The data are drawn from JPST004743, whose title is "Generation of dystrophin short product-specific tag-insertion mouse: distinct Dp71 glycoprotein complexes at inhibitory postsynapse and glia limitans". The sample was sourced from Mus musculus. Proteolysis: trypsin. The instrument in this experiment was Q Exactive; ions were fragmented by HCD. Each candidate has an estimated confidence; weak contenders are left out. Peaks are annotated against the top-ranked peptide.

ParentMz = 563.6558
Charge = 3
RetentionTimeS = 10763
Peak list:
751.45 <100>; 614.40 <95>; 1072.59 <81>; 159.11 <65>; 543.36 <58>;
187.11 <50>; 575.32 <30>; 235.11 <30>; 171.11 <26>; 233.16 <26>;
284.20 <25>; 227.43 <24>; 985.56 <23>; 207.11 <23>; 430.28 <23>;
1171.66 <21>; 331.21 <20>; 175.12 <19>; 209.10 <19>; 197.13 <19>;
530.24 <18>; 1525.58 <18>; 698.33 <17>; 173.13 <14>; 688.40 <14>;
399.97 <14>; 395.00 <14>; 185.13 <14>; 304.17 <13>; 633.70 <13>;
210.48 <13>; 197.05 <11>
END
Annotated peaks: {"internal SV-CO": 159.11, "b2": 171.11, "internal AL": 185.13, "internal SV": 187.11, "internal FS-CO": 207.11, "internal HA": 209.10, "internal FS": 235.11, "b3": 284.20, "y3": 331.21, "y4": 430.28, "y5": 543.36, "y6": 614.40, "y7": 751.45, "y9": 985.56, "y10": 1072.59, "y11": 1171.66}
Sequences that fit:
1. LGIFSVSSFHALVAAR(+14.02) (70%)
Observed mass: 1687.946 Da